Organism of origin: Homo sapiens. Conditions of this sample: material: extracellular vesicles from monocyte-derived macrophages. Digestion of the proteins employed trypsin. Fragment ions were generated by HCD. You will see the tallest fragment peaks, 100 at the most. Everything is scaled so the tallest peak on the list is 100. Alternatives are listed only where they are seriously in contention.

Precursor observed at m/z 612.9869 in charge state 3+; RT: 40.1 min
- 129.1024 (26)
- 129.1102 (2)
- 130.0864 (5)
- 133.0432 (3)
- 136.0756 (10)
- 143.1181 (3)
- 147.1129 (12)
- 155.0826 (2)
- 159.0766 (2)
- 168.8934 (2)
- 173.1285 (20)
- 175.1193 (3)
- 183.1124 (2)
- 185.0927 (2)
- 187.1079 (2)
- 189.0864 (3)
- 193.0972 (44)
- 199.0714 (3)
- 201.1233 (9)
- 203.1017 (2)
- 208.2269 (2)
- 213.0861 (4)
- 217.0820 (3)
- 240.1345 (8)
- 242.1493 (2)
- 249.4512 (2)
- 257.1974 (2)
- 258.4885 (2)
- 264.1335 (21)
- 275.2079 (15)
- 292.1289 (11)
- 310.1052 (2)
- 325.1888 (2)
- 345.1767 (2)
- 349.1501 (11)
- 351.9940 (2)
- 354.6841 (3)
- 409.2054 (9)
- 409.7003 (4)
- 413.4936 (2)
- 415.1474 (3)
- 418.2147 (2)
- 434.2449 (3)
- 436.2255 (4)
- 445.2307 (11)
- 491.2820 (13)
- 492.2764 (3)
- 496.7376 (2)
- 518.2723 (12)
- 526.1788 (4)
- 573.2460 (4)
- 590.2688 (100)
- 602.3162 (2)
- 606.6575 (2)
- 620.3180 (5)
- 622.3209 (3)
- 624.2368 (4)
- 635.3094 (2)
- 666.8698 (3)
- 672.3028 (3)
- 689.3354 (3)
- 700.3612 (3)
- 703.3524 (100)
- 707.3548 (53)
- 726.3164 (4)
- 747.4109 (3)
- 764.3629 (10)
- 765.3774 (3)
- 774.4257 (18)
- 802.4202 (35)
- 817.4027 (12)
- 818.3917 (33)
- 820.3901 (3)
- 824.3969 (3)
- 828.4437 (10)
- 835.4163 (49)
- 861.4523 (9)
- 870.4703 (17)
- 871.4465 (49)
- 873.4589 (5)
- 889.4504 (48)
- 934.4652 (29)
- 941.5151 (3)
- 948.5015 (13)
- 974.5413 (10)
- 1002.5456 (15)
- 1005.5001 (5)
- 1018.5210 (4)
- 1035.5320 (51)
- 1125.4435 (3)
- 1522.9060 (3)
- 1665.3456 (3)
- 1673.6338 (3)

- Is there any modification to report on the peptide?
  None to report.

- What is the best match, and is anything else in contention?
  RNFGDLVSIQSESEKK
Confidence: very strong, 99%

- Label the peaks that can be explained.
    147.11 y1
  275.21 y2
  491.28 y4
  707.35 y6
  835.42 y7
  948.50 y8
  1035.53 y9
  518.27 y9++
  590.27 b5
  703.35 b6
  802.42 b7
  889.45 b8
  445.23 b8++
  1002.55 b9
  129.10 y1-H2O
  130.09 y1-NH3
  257.20 y2-H2O
  602.32 y5-H2O
  345.18 y6-H2O++
  817.40 y7-H2O
  818.39 y7-NH3
  409.21 y7-H2O++
  409.70 y7-NH3++
  573.25 b5-NH3
  871.45 b8-H2O
  436.23 b8-H2O++
  774.43 a7
  861.45 a8
  974.54 a9
  173.13 int. SI-CO
  183.11 int. SI-H2O
  187.11 int. VS
  189.09 int. SE-CO
  199.07 int. SE-H2O
  201.12 int. SI
  217.08 int. SE
  242.15 int. IQ

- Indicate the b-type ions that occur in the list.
  b5, b6, b7, b8 and b9.